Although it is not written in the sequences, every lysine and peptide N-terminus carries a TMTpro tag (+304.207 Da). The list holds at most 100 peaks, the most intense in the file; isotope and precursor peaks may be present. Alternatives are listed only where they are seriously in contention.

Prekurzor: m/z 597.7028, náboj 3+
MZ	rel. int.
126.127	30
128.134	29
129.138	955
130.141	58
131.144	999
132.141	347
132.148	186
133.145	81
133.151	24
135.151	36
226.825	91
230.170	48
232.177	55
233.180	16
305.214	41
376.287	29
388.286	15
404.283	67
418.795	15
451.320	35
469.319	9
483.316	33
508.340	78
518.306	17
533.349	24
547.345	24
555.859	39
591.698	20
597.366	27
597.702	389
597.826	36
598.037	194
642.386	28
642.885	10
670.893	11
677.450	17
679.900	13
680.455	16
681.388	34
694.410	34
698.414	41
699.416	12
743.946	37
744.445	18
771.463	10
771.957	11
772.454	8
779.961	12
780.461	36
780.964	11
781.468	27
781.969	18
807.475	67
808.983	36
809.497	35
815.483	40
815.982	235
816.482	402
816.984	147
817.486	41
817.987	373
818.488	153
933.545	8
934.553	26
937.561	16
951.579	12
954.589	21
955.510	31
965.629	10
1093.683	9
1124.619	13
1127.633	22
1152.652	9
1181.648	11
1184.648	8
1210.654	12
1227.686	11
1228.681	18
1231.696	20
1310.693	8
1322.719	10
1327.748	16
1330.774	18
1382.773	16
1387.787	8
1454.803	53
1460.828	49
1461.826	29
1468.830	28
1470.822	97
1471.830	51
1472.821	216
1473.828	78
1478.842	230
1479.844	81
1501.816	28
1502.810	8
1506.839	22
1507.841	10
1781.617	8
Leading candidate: VKEQW(kyn)GK, 90%
PTMs: oxidation to kynurenine on W5
Elemental formula: C63[13C]21H138N14[15N]6O21
Calculated monoisotopic mass: 1790.0872 Da
Precursor mass error: -0.4 ppm
Share of listed intensity explained: 53%
Bond coverage: 6 of 6
Observed mass: 1790.087 Da
Order not fixed by the main ion series: none
Assignments:
| m/z | ion |
|---|---|
| 126.127 | tag reporter |
| 128.134 | tag reporter |
| 129.138 | tag reporter |
| 130.141 | tag reporter |
| 131.144 | tag reporter |
| 132.141 | tag reporter |
| 132.148 | tag reporter |
| 133.145 | tag reporter |
| 133.151 | tag reporter |
| 135.151 | tag reporter |
| 305.214 | intact tag |
| 376.287 | a(1) |
| 404.283 | b(1) |
| 418.795 | b(2)(2+) |
| 451.320 | y(1) |
| 483.316 | b(3)(2+) |
| 508.340 | y(2) |
| 547.345 | b(4)(2+) |
| 591.698 | precursor-H2O(3+) |
| 597.702 | precursor(3+) |
| 598.037 | precursor(3+) iso1 |
| 642.386 | b(5)(2+) |
| 642.885 | b(5)(2+) iso1 |
| 670.893 | b(6)(2+) |
| 681.388 | y(3)-NH3 |
| 694.410 | y(6)(2+) |
| 698.414 | y(3) |
| 699.416 | y(3) iso1 |
| 955.510 | y(5) |
| 965.629 | b(3) |
| 1093.683 | b(4) |

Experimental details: The peptides result from digestion with trypsin. MS used: Orbitrap Fusion Lumos.